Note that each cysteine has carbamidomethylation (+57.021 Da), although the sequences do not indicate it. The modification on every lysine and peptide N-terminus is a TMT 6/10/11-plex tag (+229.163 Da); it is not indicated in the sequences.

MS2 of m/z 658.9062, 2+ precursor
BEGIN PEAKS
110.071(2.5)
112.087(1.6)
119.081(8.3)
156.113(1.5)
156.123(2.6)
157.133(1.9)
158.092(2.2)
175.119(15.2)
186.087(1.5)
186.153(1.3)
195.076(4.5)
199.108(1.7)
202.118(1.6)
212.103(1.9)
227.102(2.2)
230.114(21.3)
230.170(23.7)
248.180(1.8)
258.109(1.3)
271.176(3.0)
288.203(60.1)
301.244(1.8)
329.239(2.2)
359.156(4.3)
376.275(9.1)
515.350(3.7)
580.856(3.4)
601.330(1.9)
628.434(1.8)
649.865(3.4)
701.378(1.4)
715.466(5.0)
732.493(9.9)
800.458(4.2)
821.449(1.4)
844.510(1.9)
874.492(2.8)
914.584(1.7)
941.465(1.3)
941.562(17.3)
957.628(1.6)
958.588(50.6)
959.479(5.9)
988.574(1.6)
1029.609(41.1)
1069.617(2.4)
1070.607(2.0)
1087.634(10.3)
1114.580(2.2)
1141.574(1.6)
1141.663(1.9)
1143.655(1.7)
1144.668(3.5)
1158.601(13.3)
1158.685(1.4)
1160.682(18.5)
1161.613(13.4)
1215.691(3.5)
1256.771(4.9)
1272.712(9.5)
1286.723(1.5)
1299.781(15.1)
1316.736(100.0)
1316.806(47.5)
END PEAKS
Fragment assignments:
- 175.12: y1 +R
- 288.20: y2 +L
- 988.57: y6
- 329.24: b1 +V
- 914.58: b4 +KNN
- 1029.61: b5 +D
- 158.09: y1-NH3
- 271.18: y2-NH3
- 301.24: a1
- 1316.81: p
- 701.38: internal-KNND
- 112.09: immonium R-NH3
- 230.17: cleaved tag
Proposed sequence: VKNNDLR
Match confidence: 0.65
Runners-up: VNKNDIR (prob. 0.20)
Observed mass: 1315.798 Da

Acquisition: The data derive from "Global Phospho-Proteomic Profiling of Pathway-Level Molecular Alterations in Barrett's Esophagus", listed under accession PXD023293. Species of origin: Homo sapiens. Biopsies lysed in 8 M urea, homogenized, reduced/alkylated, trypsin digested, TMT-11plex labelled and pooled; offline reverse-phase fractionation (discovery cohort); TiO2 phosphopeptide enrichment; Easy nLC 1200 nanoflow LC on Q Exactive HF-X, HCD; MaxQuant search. Sample details: material: esophageal biopsy; multiplexed: Barrett's esophagus, paired adjacent normal and non-Barrett's control biopsies. The digest was prepared with trypsin. Instrument for these spectra: Q Exactive HF-X. Note that fragments of known charge are reported as if singly charged.